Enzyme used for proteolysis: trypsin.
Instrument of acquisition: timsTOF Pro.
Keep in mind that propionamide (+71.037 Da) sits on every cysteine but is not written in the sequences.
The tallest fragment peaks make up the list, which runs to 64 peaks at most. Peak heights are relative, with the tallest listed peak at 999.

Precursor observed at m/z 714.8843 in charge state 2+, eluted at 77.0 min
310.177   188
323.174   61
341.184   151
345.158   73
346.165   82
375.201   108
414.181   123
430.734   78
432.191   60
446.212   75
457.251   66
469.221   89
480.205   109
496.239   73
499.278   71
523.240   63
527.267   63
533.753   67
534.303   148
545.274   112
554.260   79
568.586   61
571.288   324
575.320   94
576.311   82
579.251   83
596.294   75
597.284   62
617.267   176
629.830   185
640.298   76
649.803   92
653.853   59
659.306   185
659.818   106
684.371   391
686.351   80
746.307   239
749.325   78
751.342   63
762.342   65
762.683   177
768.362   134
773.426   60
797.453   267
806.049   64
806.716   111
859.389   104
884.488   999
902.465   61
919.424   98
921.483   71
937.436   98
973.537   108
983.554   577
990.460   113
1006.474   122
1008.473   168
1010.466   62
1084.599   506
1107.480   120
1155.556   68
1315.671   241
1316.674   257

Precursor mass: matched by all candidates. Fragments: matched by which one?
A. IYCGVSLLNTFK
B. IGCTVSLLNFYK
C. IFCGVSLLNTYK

The answer is B.

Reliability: confident, 99%
Peak assignments: y7 = 884.488 | y8 = 983.554 | y9 = 1084.599 | y5 = 684.371 | y4 = 571.288 | y6 = 797.453 | y11 isotope = 1316.674 | y11 = 1315.671 | y2 = 310.177 | y10++ = 629.830 | b5 = 545.274 | internal LNF = 375.201 | y4-NH3 = 554.260 | b4 = 446.212 | b3 = 345.158 | y3 = 457.251 | b5-H2O = 527.267 | internal GCTV = 432.191